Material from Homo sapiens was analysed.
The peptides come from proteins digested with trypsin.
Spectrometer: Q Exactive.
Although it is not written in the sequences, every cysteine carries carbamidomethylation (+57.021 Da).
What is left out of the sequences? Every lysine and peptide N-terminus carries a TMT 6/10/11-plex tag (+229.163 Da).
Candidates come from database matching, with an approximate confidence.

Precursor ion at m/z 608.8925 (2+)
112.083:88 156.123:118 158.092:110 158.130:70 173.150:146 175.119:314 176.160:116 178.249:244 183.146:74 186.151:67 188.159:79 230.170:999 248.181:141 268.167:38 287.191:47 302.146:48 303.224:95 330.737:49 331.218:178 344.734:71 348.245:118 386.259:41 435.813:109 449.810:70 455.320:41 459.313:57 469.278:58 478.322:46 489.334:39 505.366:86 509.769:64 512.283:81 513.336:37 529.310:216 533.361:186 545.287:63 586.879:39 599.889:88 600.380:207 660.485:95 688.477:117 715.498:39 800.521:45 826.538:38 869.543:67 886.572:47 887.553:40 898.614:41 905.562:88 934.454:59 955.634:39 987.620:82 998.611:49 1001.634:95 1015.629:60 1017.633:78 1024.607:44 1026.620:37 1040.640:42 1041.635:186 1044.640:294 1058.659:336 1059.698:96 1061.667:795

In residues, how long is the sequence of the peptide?
Number of residues: 7.

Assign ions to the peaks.
y1 175.119
y5 529.310
y6 886.572
b1 331.218
b2 688.477
b4 898.614
b4++ 449.810
b5 955.634
b5++ 478.322
y1-NH3 158.092
y3-NH3 302.146
y5-NH3 512.283
y6-NH3 869.543
a1 303.224
a2 660.485
precursor-H2O++ 599.889
precursor-NH3++ 600.380
internal PLG 268.167
whole tag 230.170

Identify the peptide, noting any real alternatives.
TKPLGSR
Confidence in the match: 0.90

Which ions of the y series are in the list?
y1, y5 and y6.

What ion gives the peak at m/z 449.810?
Peak m/z 449.810 -> b4++: the first 4 residues (TKPL), charge 2+.

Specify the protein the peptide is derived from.
Tripeptidyl-peptidase 2 (TPP2, P29144), residues 804 to 810.